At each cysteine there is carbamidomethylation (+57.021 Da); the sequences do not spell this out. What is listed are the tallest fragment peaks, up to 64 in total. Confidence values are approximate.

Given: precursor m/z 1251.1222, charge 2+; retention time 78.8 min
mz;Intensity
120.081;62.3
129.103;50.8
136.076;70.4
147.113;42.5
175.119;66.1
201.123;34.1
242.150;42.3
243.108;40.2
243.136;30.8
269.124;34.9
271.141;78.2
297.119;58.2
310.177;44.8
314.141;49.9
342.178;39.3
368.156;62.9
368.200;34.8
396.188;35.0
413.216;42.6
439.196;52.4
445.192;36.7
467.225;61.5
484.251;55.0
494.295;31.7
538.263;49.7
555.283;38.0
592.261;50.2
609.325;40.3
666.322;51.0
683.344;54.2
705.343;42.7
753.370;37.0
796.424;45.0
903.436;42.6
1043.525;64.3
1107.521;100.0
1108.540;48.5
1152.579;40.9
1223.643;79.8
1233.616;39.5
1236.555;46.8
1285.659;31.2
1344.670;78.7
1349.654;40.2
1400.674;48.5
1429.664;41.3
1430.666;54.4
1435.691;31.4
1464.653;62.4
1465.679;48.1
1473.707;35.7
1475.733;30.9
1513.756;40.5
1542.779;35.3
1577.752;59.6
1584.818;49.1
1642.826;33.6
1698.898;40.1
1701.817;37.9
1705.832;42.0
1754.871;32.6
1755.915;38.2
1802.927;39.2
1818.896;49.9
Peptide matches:
1. VGNAAAAQLQLDLEGFFM(+15.99)DALYK (confidence 0.99)
Chemical formula: C113H173N27O35S | Theoretical neutral mass: 2500.2308 Da | Intensity explained: 54% | Cleavages seen: 17 of 22 | Measured neutral mass: 2500.230 Da | Residues whose order the peaks leave open: V1-N3, G15-F16, F17-M18, A20-L21
Assignments: 147.113 (y1); 310.177 (y2); 494.295 (y4); 609.325 (y5); 903.436 (y7); 1107.521 (y9); 1236.555 (y10); 1349.654 (y11); 1464.653 (y12); 1577.752 (y13); 1705.832 (y14); 1818.896 (y15); 271.141 (b3); 342.178 (b4); 413.216 (b5); 484.251 (b6); 555.283 (b7); 683.344 (b8); 796.424 (b9); 1152.579 (b12); 1043.525 (y9-CH4SO); 1400.674 (y12-CH4SO); 1513.756 (y13-CH4SO); 396.188 (b5-NH3); 467.225 (b6-NH3); 538.263 (b7-NH3); 666.322 (b8-NH3); 129.103 (a2); 242.150 (internal-QL); 243.108 (internal-GNA); 243.136 (internal-LE); 120.081 (F immonium); 136.076 (Y immonium)

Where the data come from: The sample: organism: Metallosphaera javensis and Candidatus Micrarchaeota ARM-1; material: whole cells; treatment: co-culture with symbiont ARM-1. Enzyme: trypsin. Run on Orbitrap Exploris 480, fragmented with HCD.